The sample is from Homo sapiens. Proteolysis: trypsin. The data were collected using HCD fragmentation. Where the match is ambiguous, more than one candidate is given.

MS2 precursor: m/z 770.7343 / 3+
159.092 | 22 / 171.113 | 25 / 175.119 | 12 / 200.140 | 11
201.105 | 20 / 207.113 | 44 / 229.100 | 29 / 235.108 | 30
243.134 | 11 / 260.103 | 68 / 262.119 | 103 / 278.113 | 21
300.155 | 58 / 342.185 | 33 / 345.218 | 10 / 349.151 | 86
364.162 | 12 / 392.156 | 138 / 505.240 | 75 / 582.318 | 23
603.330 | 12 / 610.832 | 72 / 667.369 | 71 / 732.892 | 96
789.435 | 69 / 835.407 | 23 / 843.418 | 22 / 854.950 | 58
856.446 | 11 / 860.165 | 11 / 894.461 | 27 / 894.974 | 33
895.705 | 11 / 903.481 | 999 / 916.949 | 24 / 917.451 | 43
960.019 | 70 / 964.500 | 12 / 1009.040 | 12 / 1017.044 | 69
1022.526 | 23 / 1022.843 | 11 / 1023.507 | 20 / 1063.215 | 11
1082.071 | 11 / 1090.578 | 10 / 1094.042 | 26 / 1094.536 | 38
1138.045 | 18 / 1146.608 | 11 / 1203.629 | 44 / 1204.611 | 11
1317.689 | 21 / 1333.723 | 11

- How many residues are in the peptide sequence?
  21 residues.

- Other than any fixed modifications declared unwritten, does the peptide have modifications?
  Yes, the following: carbamylation on the N-terminus.

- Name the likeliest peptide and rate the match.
  [+43.0058]-SFNLPMLMLGGGGYTIRNVAR
Chance of being right: 0.99
Other possibilities: none close

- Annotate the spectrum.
  y1 175.119 | y11^2 582.318 | y12^2 610.832 | y13 1333.723 | y13^2 667.369 | y14^2 732.892 | y15^2 789.435 | y16^2 854.950 | y17^2 903.481 | y18^2 960.019 | y19^2 1017.044 | y20^2 1090.578 | b2 278.113 | b3 392.156 | b4 505.240 | y11-17 1146.608 | y12-17 1203.629 | y17-17^2 894.974 | y20-17^2 1082.071 | b2-18 260.103 | b17-18^2 917.451 | a3 364.162 | int LG 171.113 | int PM-28 201.105 | int PM 229.100 | int FN 262.119 | int LPM 342.185

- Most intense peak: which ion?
  The annotation at m/z 903.481 is y17^2, which stands for the last 17 residues (PMLMLGGGGYTIRNVAR), charge 2+.

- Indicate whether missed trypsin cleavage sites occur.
  After R17; 1 in total.